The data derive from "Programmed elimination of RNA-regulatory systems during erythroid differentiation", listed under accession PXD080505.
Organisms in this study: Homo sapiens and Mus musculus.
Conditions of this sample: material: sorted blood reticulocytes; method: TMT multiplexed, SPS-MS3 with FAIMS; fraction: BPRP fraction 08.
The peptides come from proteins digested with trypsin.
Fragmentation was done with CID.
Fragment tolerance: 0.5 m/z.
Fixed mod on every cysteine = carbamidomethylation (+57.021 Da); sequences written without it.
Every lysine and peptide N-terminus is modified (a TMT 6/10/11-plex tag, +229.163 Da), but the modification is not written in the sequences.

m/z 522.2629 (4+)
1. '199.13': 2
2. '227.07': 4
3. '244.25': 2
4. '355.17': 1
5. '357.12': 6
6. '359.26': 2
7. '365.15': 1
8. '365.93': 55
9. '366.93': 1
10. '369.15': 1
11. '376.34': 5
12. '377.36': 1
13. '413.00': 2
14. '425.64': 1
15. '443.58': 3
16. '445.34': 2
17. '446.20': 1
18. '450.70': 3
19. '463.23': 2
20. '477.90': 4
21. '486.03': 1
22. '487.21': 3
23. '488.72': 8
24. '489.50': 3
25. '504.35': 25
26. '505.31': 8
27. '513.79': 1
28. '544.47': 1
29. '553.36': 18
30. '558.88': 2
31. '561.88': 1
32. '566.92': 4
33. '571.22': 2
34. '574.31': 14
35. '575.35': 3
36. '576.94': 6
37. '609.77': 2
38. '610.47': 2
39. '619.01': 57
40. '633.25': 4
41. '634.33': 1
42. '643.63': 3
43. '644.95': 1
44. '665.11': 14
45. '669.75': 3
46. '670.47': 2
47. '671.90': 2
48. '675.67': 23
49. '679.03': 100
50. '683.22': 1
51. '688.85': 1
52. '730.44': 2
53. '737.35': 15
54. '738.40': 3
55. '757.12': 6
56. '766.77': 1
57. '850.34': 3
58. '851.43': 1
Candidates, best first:
1. ESQYLMESHPEQK with a sodium ion in place of a proton (+21.982 Da) (unlocalised) | high, 90%
Protein match: Spectrin beta chain, erythrocytic (Sptb, P15508)
Position in protein: 1009-1021
Protein's organism: Mus musculus
Neutral mass: 2085.022 Da
Peak identities: {"y4^2": 365.93, "y1": 376.34, "y1+i": 377.36, "y6^2": 477.90, "y2": 504.35, "y2+i": 505.31, "y7^2": 553.36, "b7^2": 566.92, "b3": 574.31, "b3+i": 575.35, "y8^2": 619.01, "y3": 633.25, "y3+i": 634.33, "b9-H2O^2": 669.75, "y9^2": 675.67, "b9^2": 679.03, "b4": 737.35, "b4+i": 738.40}